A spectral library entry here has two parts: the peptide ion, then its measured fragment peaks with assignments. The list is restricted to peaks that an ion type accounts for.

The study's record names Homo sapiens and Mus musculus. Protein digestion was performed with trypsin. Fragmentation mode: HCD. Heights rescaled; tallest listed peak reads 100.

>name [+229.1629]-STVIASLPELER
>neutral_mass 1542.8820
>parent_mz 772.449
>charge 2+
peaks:
230.1702 [100] whole tag
175.1189 [97] y1
517.3188 [90] b3
788.4720 [85] b6
914.4938 [68] y8
418.2506 [67] b2
630.4039 [66] b4
1027.5806 [66] y9
701.4399 [61] b5
317.2028 [49] b1
901.5552 [49] b7
417.2466 [45] y3
1227.6937 [43] y11
643.3420 [43] y5
227.1028 [41] int. PE
883.5450 [40] b7-H2O
763.4426 [40] p-H2O++
626.3154 [40] y5-NH3
770.4612 [38] b6-H2O
843.4583 [34] y7
1127.6506 [31] b9
489.3241 [30] a3
1126.6444 [28] y10
340.1872 [28] int. LPE
289.2076 [24] a1
469.2299 [16] int. PELE
390.2559 [16] a2
499.3073 [14] b3-H2O
243.1343 [10] int. EL
756.4288 [10] y6
602.4095 [9] a4
199.1073 [9] int. PE-CO
304.1624 [9] y2
873.5613 [8] a7
287.1339 [8] y2-NH3
158.0924 [8] y1-NH3
215.1383 [6] int. EL-CO
Chance of being right: 0.99

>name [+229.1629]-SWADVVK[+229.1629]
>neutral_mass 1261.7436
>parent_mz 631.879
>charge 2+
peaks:
230.1692 [100] whole tag
689.3423 [57] b4
376.2745 [55] y1
574.4112 [32] y3
317.2015 [31] b1
475.3430 [23] y2
788.4100 [20] b5
760.4705 [19] y5
503.2798 [16] b2
887.4797 [16] b6
622.8724 [15] p-H2O++
946.5531 [13] y6
574.3163 [10] b3
623.3610 [10] p-NH3++
289.2063 [10] a1
689.4380 [7] y4
485.2709 [4] b2-H2O
Chance of being right: 0.99